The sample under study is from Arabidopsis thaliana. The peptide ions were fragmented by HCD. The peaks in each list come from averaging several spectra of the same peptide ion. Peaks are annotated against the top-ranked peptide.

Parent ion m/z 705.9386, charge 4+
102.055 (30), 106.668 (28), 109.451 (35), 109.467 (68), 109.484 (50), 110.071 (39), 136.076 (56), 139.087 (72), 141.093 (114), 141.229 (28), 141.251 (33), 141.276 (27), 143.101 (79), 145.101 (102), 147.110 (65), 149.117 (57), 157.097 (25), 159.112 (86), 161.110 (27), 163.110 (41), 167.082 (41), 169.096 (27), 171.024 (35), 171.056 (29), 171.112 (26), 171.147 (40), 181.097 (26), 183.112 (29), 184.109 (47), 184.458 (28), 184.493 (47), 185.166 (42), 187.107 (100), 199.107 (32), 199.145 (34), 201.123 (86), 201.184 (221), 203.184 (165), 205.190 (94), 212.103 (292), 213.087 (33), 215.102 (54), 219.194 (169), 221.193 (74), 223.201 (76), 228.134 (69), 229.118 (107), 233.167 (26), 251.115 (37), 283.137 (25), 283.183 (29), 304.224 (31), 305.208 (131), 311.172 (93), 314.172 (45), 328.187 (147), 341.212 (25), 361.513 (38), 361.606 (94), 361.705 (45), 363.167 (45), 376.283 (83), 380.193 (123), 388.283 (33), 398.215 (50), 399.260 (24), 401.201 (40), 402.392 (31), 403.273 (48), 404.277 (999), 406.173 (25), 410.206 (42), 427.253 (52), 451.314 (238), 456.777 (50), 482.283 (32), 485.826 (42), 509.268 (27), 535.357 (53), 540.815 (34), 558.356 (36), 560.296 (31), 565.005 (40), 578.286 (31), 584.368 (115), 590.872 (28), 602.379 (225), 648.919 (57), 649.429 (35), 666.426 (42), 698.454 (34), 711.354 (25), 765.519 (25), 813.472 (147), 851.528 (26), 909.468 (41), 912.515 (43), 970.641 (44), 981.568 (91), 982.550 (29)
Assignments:
404.277 → b1
451.314 → y1
602.379 → b3
328.187 → internal VDL
813.472 → b5
305.208 → intact tag
584.368 → b3-H2O
311.172 → internal PNV
376.283 → a1
648.919 → y6++
535.357 → y4++
427.253 → internal VVDL
314.172 → internal VVD
970.641 → y3
485.826 → y3++
401.201 → internal SVVD
649.429 → y6++ isotope
698.454 → y7++
982.550 → b7-NH3
590.872 → y5-NH3++
509.268 → internal PTPNV
Rank 1: [iTRAQ8plex]-VPTPNVSVVDLVVQVSK[iTRAQ8plex]K[iTRAQ8plex] [99%]
Elemental formula: C107[13C]21H222N31[15N]3O35
Calculated mass: 2819.7252 Da
Bond coverage: 8 of 17
Residues the ladder does not order: P2-T3, P4-N5, V6-L11, V13-Q14, S16-K17